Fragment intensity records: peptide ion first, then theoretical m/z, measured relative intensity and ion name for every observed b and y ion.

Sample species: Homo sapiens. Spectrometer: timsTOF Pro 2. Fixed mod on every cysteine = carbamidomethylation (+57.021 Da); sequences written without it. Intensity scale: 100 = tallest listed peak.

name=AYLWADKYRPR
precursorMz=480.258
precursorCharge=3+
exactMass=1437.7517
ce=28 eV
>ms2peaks
905.495 = 19 [y7]; 684.365 = 67 [y10^2]; 602.833 = 100 [y9^2]; 546.291 = 77 [y8^2]
453.251 = 46 [y7^2]; 235.108 = 23 [b2]

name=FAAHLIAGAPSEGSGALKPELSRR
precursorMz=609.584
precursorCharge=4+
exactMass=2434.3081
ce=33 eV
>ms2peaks
1126.669 = 42 [y10]; 1036.557 = 24 [b11]; 891.977 = 51 [y18^2]; 885.526 = 27 [y7]
856.458 = 29 [y17^2]; 852.473 = 92 [b9]; 827.947 = 69 [y16^2]; 792.429 = 100 [y15^2]
781.436 = 40 [b8]; 757.432 = 31 [y6]; 743.902 = 57 [y14^2]; 724.414 = 27 [b7]
700.386 = 58 [y13^2]; 683.841 = 45 [b15^2]; 660.379 = 70 [y5]; 653.377 = 83 [b6]
635.865 = 79 [y12^2]; 607.354 = 39 [y11^2]; 583.304 = 29 [b12^2]; 563.838 = 58 [y10^2]
540.293 = 32 [b5]; 535.327 = 69 [y9^2]; 531.336 = 53 [y4]; 499.809 = 47 [y8^2]
475.266 = 54 [b10^2]; 427.209 = 5 [b4]; 391.221 = 58 [b8^2]; 379.219 = 51 [y6^2]

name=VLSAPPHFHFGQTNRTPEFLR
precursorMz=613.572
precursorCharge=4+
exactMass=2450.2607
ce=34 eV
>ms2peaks
1465.755 = 11 [y12]; 1318.669 = 17 [b12]; 1120.061 = 35 [y19^2]; 1076.545 = 30 [y18^2]
1041.027 = 60 [y17^2]; 992.500 = 34 [y16^2]; 944.484 = 12 [b17^2]; 943.974 = 48 [y15^2]
875.445 = 30 [y14^2]; 801.910 = 100 [y13^2]; 762.414 = 50 [y6]; 733.381 = 43 [y12^2]
661.367 = 26 [y5]; 659.847 = 38 [y11^2]; 659.838 = 39 [b12^2]; 435.271 = 36 [y3]
300.192 = 21 [b3]

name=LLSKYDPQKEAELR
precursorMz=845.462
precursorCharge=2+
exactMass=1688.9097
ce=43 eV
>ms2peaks
1463.749 = 92 [y12]; 1402.721 = 24 [b12]; 1248.622 = 64 [y10]; 1085.559 = 82 [y9]
1073.599 = 59 [b9]; 970.532 = 87 [y8]; 945.504 = 100 [b8]; 720.393 = 61 [b6]
605.366 = 92 [b5]; 488.283 = 53 [y4]; 442.302 = 57 [b4]; 314.207 = 10 [b3]

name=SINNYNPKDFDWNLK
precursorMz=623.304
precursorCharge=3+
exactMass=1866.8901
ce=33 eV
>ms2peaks
1439.695 = 40 [y11]; 1276.632 = 26 [y10]; 1162.589 = 42 [y9]; 937.441 = 71 [y7]
834.394 = 59 [y13^2]; 822.414 = 66 [y6]; 803.368 = 96 [b7]; 777.373 = 97 [y12^2]
675.346 = 67 [y5]; 638.820 = 85 [y10^2]; 592.273 = 57 [b5]; 560.319 = 53 [y4]
374.240 = 100 [y3]; 201.123 = 67 [b2]

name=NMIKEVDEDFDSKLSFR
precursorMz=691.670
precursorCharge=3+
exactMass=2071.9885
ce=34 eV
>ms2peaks
1358.622 = 37 [y11]; 1336.573 = 22 [b11]; 1243.595 = 12 [y10]; 1221.546 = 36 [b10]
1114.553 = 22 [y9]; 1074.477 = 48 [b9]; 999.526 = 12 [y8]; 979.980 = 44 [y16^2]
949.946 = 29 [b16^2]; 914.460 = 100 [y15^2]; 857.918 = 87 [y14^2]; 852.457 = 26 [y7]
832.895 = 27 [b14^2]; 830.408 = 36 [b7]; 793.870 = 78 [y13^2]; 737.430 = 36 [y6]
729.349 = 15 [y12^2]; 715.381 = 18 [b6]; 679.815 = 44 [y11^2]; 650.398 = 61 [y5]
622.301 = 49 [y10^2]; 616.312 = 32 [b5]; 557.780 = 42 [y9^2]; 537.742 = 38 [b9^2]
522.303 = 53 [y4]; 500.267 = 50 [y8^2]; 487.270 = 23 [b4]; 409.219 = 46 [y3]
369.219 = 47 [y6^2]; 359.175 = 42 [b3]; 322.187 = 32 [y2]; 246.091 = 40 [b2]

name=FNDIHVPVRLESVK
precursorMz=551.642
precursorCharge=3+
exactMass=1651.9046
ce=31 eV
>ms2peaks
1407.738 = 19 [b12]; 1163.690 = 12 [y10]; 1026.631 = 25 [y9]; 927.562 = 55 [y8]
922.478 = 26 [b8]; 753.907 = 76 [b13^2]; 753.425 = 57 [y13^2]; 731.441 = 26 [y6]
726.357 = 23 [b6]; 704.373 = 34 [b12^2]; 696.404 = 100 [y12^2]; 660.857 = 49 [b11^2]
638.890 = 45 [y11^2]; 627.289 = 33 [b5]; 596.335 = 45 [b10^2]; 582.348 = 83 [y10^2]
513.819 = 39 [y9^2]; 490.230 = 49 [b4]; 464.285 = 42 [y8^2]; 377.146 = 41 [b3]
333.213 = 36 [y3]; 262.119 = 53 [b2]

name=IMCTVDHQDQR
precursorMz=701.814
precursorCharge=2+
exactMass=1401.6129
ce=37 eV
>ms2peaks
1158.496 = 55 [y9]; 1100.450 = 21 [b9]; 998.465 = 49 [y8]; 897.417 = 100 [y7]
857.364 = 33 [b7]; 798.349 = 45 [y6]; 683.322 = 43 [y5]; 546.263 = 70 [y4]
506.210 = 35 [b4]; 405.162 = 45 [b3]; 303.178 = 84 [y2]

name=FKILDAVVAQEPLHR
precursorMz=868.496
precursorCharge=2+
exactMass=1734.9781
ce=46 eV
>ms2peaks
1561.874 = 43 [b14]; 1460.822 = 99 [y13]; 1347.738 = 23 [y12]; 1234.654 = 24 [y11]
1214.678 = 47 [b11]; 1119.627 = 32 [y10]; 1085.635 = 86 [b10]; 1048.590 = 49 [y9]
957.577 = 67 [b9]; 949.521 = 59 [y8]; 886.540 = 18 [b8]; 850.453 = 40 [y7]
787.471 = 45 [b7]; 779.416 = 91 [y6]; 688.403 = 61 [b6]; 651.357 = 45 [y5]
617.366 = 60 [b5]; 522.315 = 100 [y4]; 502.339 = 57 [b4]; 389.255 = 22 [b3]

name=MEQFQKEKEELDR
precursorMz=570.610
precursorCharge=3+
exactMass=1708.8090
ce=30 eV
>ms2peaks
1174.606 = 18 [y9]; 1049.508 = 13 [b8]; 1046.548 = 21 [y8]; 918.453 = 42 [y7]
789.892 = 75 [y12^2]; 789.410 = 41 [y6]; 768.356 = 100 [b12^2]; 725.370 = 84 [y11^2]
664.276 = 27 [b5]; 661.341 = 54 [y10^2]; 661.315 = 45 [y5]; 654.300 = 76 [b10^2]
587.807 = 53 [y9^2]; 536.217 = 58 [b4]; 532.273 = 18 [y4]; 525.258 = 55 [b8^2]
523.777 = 84 [y8^2]; 403.230 = 46 [y3]; 389.149 = 57 [b3]; 261.090 = 34 [b2]

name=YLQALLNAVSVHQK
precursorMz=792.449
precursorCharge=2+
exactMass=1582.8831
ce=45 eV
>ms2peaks
1307.743 = 94 [y12]; 1179.684 = 18 [y11]; 1108.647 = 38 [y10]; 995.563 = 42 [y9]
882.479 = 40 [y8]; 768.436 = 38 [y7]; 598.331 = 93 [y5]; 589.334 = 77 [b5]
476.250 = 100 [b4]; 412.230 = 74 [y3]; 405.213 = 47 [b3]